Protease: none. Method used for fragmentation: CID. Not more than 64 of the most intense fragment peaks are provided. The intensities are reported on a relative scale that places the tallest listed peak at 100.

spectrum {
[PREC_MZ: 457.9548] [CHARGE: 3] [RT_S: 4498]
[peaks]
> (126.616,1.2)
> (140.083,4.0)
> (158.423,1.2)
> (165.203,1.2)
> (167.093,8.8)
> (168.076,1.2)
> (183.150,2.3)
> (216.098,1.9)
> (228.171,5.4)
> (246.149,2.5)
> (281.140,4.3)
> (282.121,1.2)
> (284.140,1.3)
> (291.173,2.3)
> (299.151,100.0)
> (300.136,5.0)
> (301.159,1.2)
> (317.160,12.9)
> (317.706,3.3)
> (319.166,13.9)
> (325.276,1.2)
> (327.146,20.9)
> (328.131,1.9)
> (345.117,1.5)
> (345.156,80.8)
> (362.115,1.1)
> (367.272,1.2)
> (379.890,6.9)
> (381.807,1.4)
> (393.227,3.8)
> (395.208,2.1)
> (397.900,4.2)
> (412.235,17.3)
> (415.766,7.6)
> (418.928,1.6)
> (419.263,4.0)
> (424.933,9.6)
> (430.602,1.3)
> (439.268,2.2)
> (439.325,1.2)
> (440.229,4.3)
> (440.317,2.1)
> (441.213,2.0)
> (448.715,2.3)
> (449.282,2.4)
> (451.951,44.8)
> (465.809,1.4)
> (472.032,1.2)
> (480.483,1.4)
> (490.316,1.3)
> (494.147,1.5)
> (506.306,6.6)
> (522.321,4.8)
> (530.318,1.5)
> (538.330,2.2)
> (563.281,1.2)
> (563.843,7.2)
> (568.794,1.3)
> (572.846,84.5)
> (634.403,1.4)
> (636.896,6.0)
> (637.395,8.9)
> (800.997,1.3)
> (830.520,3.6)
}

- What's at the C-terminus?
  R = arginine.

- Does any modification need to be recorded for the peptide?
  None.

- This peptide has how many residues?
  Length: 12 residues.

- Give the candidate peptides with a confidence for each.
  * VKTNVPVKLFAR (99%)

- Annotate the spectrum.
  y10++ = 572.846 | p-H2O+++ = 451.951 | y11+++ = 424.933 | y11++ M+1 = 637.395 | y7++ = 415.766 | b10++ = 563.843 | y4 = 506.306 | y11++ = 636.896 | b2 = 228.171 | y9++ = 522.321 | y3 = 393.227 | y7 = 830.520 | y5++ = 317.706 | y5 = 634.403 | b9++ = 490.316